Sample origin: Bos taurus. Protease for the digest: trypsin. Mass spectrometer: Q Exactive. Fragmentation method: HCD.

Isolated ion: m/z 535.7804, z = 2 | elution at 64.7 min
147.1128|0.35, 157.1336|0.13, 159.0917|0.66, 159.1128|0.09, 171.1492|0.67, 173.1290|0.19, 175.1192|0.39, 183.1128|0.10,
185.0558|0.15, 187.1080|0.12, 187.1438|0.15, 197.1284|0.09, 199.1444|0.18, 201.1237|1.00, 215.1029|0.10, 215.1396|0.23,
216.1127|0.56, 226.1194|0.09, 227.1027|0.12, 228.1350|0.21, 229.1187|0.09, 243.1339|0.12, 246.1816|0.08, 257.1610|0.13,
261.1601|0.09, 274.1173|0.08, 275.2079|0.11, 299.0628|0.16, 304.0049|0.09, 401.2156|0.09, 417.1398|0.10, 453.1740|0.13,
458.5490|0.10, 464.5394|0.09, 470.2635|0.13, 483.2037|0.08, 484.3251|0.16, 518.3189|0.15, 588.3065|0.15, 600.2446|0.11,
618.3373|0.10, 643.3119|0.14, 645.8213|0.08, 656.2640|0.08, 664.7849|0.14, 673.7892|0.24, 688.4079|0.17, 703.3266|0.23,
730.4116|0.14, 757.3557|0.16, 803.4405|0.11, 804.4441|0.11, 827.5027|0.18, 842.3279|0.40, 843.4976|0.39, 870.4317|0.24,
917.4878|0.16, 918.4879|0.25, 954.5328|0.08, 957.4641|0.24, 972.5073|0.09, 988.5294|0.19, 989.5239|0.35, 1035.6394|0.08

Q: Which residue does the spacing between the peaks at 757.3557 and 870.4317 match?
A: gap=113.0760; residue=leucine or isoleucine (L/I); residue mass=113.0841

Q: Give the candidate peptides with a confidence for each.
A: LSLNYEGFK
Est. probability: 0.99

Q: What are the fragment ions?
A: {"201.1237": "b2", "147.1128": "y1", "957.4641": "y8", "870.4317": "y7", "703.3266": "b6-NH3", "173.1290": "a2", "757.3557": "y6", "643.3119": "y5", "183.1128": "b2-H2O"}

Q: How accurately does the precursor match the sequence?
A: Calculated m/z: 535.7795; error: +1.7 ppm.